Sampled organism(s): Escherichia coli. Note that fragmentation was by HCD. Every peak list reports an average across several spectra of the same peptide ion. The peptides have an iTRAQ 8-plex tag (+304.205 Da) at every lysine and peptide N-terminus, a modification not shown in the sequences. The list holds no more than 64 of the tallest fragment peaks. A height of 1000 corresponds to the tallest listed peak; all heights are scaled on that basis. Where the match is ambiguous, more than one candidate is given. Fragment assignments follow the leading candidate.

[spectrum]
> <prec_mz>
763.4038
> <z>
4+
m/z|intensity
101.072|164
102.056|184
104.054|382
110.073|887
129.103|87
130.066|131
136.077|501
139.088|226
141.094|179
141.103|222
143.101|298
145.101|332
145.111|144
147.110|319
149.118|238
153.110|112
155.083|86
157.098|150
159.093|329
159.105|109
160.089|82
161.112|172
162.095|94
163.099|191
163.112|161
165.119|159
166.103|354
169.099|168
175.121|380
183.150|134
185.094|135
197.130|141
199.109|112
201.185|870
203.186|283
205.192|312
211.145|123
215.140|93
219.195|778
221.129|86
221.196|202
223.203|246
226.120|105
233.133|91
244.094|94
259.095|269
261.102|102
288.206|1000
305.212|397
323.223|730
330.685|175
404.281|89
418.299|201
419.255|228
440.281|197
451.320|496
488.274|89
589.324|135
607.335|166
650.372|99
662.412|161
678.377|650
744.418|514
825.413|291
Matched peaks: y1 (175.121) | y2 (288.206) | y6 (744.418) | b1 (419.255) | b3 (607.335) | b4 (678.377) | b5 (825.413) | b2-18 (488.274) | b3-18 (589.324) | a4 (650.372) | imm. E (102.056) | imm. M (104.054) | tag ion (305.212)
Proposed sequence: NSTAM[Oxidation]LTTFNEVNMKPIMDLR, probable, 85% / NSTAMLTTFNEVNM[Oxidation]KPIMDLR, unlikely, 5%
Too few site-determining ions to place the modification firmly.
Modified residues: oxidation on M5 | Elemental formula: C117[13C]14H220N34[15N]2O40S3 | Share of listed intensity explained: 27% | Bond coverage: 7 of 20 | From protein: Dihydrolipoyllysine-residue succinyltransferase component of 2-oxoglutarate dehydrogenase complex (sucB, P0AFG6) | Residues: 197-217